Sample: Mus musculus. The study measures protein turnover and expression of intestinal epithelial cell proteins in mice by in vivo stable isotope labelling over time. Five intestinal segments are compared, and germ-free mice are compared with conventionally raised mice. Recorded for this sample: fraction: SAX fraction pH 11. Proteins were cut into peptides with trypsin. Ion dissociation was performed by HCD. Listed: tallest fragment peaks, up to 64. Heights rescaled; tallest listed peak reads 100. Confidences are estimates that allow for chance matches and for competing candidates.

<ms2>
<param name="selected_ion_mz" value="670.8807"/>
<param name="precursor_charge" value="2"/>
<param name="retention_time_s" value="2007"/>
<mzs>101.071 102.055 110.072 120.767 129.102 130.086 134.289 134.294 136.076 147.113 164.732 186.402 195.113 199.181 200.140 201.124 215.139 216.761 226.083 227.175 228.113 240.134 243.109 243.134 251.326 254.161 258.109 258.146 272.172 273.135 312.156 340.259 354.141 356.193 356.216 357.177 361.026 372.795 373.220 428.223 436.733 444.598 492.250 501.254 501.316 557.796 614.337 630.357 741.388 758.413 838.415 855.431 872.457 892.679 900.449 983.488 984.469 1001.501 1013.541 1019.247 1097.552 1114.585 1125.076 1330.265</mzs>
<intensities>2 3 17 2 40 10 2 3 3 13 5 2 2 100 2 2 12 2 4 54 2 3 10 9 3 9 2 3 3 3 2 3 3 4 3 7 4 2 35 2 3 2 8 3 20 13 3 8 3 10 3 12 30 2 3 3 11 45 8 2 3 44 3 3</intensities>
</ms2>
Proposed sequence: LIIENQEKPRT 99%
Calculated mass: 1339.7460 Da | Precursor mass error: +0.7 ppm | Bond coverage: 8 of 10 | Protein's organism: Mus musculus
Explained peaks: 101.071 (immonium Q), 102.055 (y1-H2O), 199.181 (a2), 215.139 (int IE-CO), 227.175 (b2), 240.134 (int EK-H2O), 243.109 (int NQ), 243.134 (int IE), 254.161 (int PR), 258.109 (int QE), 258.146 (int EK), 340.259 (b3), 356.193 (y3-NH3), 356.216 (int IIE), 357.177 (int IEN), 373.220 (y3), 428.223 (y7-NH3 2+), 436.733 (y7 2+), 492.250 (y8-H2O 2+), 501.254 (y8 2+), 501.316 (y4), 557.796 (y9 2+), 614.337 (y10 2+), 630.357 (y5), 741.388 (y6-NH3), 758.413 (y6), 855.431 (y7-NH3), 872.457 (y7), 983.488 (y8-H2O), 984.469 (y8-NH3), 1001.501 (y8), 1097.552 (y9-NH3), 1114.585 (y9)